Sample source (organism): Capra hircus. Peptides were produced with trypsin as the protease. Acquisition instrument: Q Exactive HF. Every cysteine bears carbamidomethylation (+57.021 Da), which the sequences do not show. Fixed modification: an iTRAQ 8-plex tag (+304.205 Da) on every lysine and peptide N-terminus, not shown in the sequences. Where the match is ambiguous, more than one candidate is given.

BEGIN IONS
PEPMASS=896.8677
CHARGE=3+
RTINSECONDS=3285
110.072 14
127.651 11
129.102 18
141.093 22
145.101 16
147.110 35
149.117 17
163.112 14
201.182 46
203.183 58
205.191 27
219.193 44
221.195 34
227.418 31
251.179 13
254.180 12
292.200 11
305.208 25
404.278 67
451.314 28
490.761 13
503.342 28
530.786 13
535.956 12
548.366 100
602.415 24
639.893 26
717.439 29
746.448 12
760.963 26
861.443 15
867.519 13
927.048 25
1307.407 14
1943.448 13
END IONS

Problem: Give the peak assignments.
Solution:
  305.208 intact tag
  404.278 b1
  451.314 y1
  503.342 b2
  548.366 y2
  602.415 b3
  639.893 b6 2+
  717.439 b4

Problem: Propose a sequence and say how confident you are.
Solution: VVVDKEIEVGGFLFPK (near certain)

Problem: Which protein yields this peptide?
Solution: Cytochrome P450 family 27 subfamily A member 1 (CYP27A1, A0A452G1F9), residues 411 to 426.

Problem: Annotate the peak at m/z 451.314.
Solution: You are looking at y1 at m/z 451.314, which corresponds to the last residue (K), charge 1+.

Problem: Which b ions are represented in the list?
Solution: b1, b2, b3, b4 and b6.

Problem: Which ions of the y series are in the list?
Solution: y1 and y2.